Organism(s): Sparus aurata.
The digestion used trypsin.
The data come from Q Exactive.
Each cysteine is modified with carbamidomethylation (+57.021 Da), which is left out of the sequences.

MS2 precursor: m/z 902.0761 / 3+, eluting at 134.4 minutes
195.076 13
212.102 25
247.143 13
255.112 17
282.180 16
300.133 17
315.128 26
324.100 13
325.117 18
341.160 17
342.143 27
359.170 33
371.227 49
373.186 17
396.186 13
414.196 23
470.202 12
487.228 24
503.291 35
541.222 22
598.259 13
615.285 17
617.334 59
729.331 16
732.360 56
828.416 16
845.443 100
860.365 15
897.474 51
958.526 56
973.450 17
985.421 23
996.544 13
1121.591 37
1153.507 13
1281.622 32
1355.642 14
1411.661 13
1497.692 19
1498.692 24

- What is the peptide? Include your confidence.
  NPFQQNMLSM[+15.9949]SECYILDNGGNKK [95%]

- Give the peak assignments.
  - y8, 845.44
- y6, 617.33
- y7, 732.36
- y9, 958.53
- y10, 1121.59
- y5, 503.29
- b3, 359.17
- y11, 1281.62
- b3-NH3, 342.14
- b2, 212.10
- b4, 487.23
- y13+i, 1498.69
- y13, 1497.69
- b3-H2O, 341.16
- b5, 615.29
- b8, 973.45
- int. PFQ, 373.19
- y8-NH3, 828.42
- b6, 729.33
- b7, 860.37
- b5-NH3, 598.26
- int. CY, 324.10
- b2-NH3, 195.08
- b4-NH3, 470.20

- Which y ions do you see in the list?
  y5, y6, y7, y8, y9, y10, y11 and y13.

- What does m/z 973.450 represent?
  m/z 973.450 is identified as b8, representing the first 8 residues (NPFQQNML), charge 1+.

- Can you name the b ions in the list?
  b2, b3, b4, b5, b6, b7 and b8.